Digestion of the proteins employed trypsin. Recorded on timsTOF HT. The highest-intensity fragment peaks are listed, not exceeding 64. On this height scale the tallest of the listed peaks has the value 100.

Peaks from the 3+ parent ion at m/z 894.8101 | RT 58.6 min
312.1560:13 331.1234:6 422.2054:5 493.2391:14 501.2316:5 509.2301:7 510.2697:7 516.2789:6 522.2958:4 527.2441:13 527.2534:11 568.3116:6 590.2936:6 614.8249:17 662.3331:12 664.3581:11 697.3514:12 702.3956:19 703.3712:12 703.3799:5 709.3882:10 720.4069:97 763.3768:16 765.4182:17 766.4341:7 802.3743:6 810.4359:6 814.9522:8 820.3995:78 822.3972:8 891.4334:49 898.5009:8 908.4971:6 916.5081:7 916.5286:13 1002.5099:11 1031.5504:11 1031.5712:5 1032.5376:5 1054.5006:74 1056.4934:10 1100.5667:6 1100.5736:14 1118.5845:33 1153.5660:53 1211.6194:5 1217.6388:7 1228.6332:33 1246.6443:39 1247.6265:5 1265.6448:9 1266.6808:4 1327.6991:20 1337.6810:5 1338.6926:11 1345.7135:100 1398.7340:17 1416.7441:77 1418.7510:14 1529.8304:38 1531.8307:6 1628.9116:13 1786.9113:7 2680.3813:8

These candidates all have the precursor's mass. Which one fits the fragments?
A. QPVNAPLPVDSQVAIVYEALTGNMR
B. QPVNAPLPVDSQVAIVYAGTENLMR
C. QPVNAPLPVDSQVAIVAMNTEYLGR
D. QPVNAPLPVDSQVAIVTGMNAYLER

Answer: B

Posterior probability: 99%
Annotation: 662.3331 -> y5, 763.3768 -> y6, 820.3995 -> y7, 891.4334 -> y8, 1054.5006 -> y9, 1153.5660 -> y10, 1337.6810 -> y12, 510.2697 -> b5, 720.4069 -> b7, 916.5286 -> b9, 1031.5504 -> b10, 1118.5845 -> b11, 1246.6443 -> b12, 1345.7135 -> b13, 1416.7441 -> b14, 1529.8304 -> b15, 1628.9116 -> b16, 1418.7510 -> y13-H2O, 422.2054 -> b4-NH3, 493.2391 -> b5-NH3, 590.2936 -> b6-NH3, 702.3956 -> b7-H2O, 703.3799 -> b7-NH3, 898.5009 -> b9-H2O, 1100.5736 -> b11-H2O, 1228.6332 -> b12-H2O, 1327.6991 -> b13-H2O, 1398.7340 -> b14-H2O, 312.1560 -> int. PVD, 331.1234 -> int. DSQ, 522.2958 -> int. PLPVD, 527.2441 -> int. PVDSQ